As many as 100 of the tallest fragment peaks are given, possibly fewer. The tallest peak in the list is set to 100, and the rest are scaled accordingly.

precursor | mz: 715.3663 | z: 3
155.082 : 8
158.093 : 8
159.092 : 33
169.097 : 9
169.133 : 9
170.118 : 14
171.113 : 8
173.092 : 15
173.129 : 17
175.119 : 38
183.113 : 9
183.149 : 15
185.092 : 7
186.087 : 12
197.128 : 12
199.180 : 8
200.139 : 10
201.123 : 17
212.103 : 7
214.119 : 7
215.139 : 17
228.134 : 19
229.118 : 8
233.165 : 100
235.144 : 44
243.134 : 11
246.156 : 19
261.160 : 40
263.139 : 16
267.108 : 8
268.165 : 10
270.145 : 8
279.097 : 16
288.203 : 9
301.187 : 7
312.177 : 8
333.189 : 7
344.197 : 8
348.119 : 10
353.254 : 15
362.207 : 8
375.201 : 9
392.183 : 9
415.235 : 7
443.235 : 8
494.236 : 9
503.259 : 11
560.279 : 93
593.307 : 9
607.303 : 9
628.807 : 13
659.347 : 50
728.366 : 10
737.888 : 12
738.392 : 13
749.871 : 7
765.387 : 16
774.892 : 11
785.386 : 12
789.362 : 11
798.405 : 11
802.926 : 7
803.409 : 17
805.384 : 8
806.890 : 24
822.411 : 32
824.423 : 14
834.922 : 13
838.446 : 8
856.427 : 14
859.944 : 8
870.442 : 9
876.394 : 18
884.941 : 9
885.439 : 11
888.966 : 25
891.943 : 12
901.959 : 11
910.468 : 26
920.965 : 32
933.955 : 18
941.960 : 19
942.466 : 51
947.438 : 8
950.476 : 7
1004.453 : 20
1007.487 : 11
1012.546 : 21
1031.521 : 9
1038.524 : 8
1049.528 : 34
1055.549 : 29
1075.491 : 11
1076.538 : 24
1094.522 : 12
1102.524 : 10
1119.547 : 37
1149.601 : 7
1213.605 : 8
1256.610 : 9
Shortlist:
1) FLTAVNLEHPEM(+15.99)LEK(+43.01)ASR | 0.55
Observed mass: 2143.077 Da
Marked peaks:
ion	m/z
y1-NH3	158.09
y1	175.12
a2	233.17
b2	261.16
y3	333.19
b3-H2O	344.20
b3	362.21
b4-H2O	415.24
int. NLEH	494.24
y9^2+	560.28
y10^2+	628.81
y12^2+	749.87
y13-CH4SO^2+	774.89
y13^2+	806.89
y14-CH4SO^2+	824.42
y14^2+	856.43
y15-CH4SO^2+	859.94
y15^2+	891.94
y16-CH4SO^2+	910.47
y16-NH3^2+	933.96
y16^2+	942.47
y9-CH4SO	1055.55
y9-NH3	1102.52
y9	1119.55
y10	1256.61

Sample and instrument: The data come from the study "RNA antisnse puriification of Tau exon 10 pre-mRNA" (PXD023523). This sample is of Homo sapiens origin. The sample: strain: SH-SY5Y; material: cells; genotype: stably expressing Tau minigene; treatment: Tau minigene pre-mRNA probe pull-down; extract: RNA antisense purification after UV crosslinking. The protein sample was treated with trypsin for digestion. Fragmentation: HCD; instrument: Q Exactive HF.